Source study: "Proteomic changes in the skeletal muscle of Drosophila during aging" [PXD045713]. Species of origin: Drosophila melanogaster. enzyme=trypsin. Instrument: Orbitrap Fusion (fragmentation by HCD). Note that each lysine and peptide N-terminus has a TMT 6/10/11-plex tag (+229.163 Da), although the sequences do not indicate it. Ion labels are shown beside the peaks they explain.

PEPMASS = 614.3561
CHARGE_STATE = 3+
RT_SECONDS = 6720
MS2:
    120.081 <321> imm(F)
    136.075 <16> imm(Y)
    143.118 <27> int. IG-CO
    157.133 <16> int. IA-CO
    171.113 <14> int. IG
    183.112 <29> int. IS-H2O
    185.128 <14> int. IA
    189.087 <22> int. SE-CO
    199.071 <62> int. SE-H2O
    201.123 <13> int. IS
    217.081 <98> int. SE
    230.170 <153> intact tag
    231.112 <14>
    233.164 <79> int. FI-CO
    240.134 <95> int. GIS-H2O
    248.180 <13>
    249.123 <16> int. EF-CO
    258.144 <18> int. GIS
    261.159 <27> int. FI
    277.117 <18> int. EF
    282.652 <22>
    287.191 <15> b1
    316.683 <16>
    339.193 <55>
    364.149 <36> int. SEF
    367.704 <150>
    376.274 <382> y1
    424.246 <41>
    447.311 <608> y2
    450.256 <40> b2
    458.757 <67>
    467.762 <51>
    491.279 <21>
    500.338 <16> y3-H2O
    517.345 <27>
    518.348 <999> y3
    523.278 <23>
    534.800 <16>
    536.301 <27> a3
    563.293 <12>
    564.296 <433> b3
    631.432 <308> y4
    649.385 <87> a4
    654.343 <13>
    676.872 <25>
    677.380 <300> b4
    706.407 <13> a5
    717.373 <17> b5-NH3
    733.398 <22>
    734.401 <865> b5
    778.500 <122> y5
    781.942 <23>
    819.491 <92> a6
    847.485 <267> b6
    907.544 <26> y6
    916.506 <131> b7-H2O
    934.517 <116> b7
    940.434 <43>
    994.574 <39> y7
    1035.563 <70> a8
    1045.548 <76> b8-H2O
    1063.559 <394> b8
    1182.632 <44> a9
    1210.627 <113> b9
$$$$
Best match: GYNIGISEFIAAK
Probability: 99%
Mods: only the fixed ones
Calculated monoisotopic mass: 1840.0500 Da
Precursor error: -1.9 ppm
Cleavages seen: 12 of 12
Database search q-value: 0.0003
Residues the ladder does not order: none